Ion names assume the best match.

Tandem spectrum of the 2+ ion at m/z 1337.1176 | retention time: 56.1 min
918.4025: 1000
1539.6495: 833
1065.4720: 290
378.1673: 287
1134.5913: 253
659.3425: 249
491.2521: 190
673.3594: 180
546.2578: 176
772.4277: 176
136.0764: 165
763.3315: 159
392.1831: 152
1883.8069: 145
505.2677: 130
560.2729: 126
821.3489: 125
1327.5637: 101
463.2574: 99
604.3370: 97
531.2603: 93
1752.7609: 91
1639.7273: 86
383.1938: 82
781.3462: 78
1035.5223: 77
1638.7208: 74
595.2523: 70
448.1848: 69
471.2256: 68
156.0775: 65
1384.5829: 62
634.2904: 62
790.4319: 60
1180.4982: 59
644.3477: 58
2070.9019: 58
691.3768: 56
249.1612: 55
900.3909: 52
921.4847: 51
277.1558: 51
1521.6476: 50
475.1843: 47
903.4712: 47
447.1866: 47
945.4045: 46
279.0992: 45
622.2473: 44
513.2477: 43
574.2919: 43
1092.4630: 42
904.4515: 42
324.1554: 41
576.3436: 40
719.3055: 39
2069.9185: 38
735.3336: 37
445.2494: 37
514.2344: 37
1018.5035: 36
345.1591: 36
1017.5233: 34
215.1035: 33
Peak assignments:
156.0775  y1+
448.1848  y3+
595.2523  y4+
821.3489  y6+
918.4025  y7+
1065.4720  y8+
1180.4982  y9+
1327.5637  y10+
1539.6495  y12+
1638.7208  y13+
1752.7609  y14+
1883.8069  y15+
2069.9185  y17+
215.1035  b2+
378.1673  b3+
491.2521  b4+
604.3370  b5+
790.4319  b7+
921.4847  b8+
1035.5223  b9+
1134.5913  b10+
900.3909  y7-H2O+
1521.6476  y12-H2O+
673.3594  b6-H2O+
772.4277  b7-H2O+
903.4712  b8-H2O+
1018.5035  b9-NH3+
463.2574  a4+
576.3436  a5+
249.1612  int. YI-CO
277.1558  int. YI
279.0992  int. DY
324.1554  int. PPE
345.1591  int. VMN
392.1831  int. DYI
471.2256  int. FPPE
475.1843  int. PDFD
505.2677  int. DYIL
634.2904  int. PPEFY
719.3055  int. PDFDFP
763.3315  int. PPEFYE
136.0764  Y immonium
1639.7273  y13+ isotope
Sequence: VDYILSVMNVPDFDFPPEFYEH [0.99]
Modifications: none
Formula: C127H173N25O37S
Calculated monoisotopic mass: 2672.2145 Da
Precursor error: +2.3 ppm
Intensity explained: 80%
Cleavages seen: 16 of 21
Protein match: Guanine nucleotide-binding protein G(s) subunit alpha isoforms short (GNAS, P63092)
Position in protein: 128-149
Organism: Homo sapiens
Order not shown by the fragments: V1-D2, S6-V7, P11-D12, P17-E18, Y20-E21

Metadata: In terms of species, the sample is from Homo sapiens. Fragmented by HCD.